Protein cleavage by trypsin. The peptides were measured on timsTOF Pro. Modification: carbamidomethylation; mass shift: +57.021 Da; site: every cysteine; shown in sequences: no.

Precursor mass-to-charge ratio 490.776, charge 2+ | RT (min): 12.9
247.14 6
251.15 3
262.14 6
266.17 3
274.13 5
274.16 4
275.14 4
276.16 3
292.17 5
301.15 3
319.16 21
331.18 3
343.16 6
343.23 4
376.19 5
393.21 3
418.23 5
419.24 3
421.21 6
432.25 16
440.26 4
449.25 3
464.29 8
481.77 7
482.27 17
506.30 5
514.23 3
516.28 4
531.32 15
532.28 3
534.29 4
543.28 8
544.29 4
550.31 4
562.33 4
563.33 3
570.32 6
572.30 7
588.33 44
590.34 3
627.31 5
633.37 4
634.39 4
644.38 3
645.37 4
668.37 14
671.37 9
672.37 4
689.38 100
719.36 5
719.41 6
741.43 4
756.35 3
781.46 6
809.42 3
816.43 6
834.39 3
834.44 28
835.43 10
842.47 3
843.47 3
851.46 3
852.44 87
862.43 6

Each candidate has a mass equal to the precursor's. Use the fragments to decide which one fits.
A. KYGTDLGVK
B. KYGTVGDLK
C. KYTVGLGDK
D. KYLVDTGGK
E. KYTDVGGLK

C.

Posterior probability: 90%
Lower-ranked matches: KYTGVLGDK (prob. 10%)
Annotation (first sequence): 262.14 y2; 274.16 b2-H2O; 275.14 b2-NH3; 292.17 b2; 301.15 y3-H2O; 319.16 y3; 343.16 internal GLGD; 376.19 b3-NH3; 393.21 b3; 421.21 internal YTVG; 432.25 y4; 481.77 p-H2O 2+; 482.27 p-NH3 2+; 532.28 b5-NH3; 570.32 y6-H2O; 588.33 y6; 644.38 b6-H2O; 645.37 b6-NH3; 671.37 y7-H2O; 689.38 y7; 719.41 b7; 816.43 b8-H2O; 834.44 b8; 852.44 y8